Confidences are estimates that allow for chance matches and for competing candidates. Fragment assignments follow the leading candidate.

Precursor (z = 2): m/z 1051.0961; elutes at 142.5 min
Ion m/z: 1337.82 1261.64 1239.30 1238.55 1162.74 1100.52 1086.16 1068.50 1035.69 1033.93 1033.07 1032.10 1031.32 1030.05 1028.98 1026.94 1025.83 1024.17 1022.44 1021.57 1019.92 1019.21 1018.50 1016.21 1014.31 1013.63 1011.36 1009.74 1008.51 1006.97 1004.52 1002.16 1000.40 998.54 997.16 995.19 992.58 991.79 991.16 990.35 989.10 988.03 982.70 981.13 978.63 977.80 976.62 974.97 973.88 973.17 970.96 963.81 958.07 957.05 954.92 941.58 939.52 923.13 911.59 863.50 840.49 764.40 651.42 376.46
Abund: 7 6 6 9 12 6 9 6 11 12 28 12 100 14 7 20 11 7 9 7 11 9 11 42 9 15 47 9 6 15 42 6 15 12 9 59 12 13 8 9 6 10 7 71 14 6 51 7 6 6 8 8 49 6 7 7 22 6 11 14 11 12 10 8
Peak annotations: 939.52 (y_6+); 863.50 (b_5+); 1162.74 (b_7+); 764.40 (b_4+); 840.49 (y_5+); 651.42 (b_3+); 1337.82 (y_9+); 1068.50 (y_7+); 1261.64 (b_8+)
Proposed peptide: [TMT6plex]-YEEIVK[Acetyl]EVSTYIK[TMT6plex], 0.90
Mods: a TMT 6/10/11-plex tag on the N-terminus, acetylation on K6 and a TMT 6/10/11-plex tag on K13 | Molecular formula: C92[13C]8H159N17[15N]2O29 | Share of listed intensity explained: 10% | Backbone bonds with an ion: 6 of 12 | Measured neutral mass: 2100.178 Da

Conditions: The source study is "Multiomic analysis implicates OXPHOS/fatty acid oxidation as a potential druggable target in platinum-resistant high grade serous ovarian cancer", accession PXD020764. Source species: Homo sapiens. Conditions of this sample: material: cells; health: high grade serous ovarian cancer; extract: acetyl-lysine peptide enrichment (acetylome); multiplexed conditions: cell line pairs (platinum-sensitive and resistant), carboplatin 8 h, 24 h or vehicle, plus bridge channel. Cleavage enzyme: trypsin. MS2 spectra: CID, acquired on Orbitrap Fusion. Fragments were measured at unit resolution, so match them within 0.5 m/z.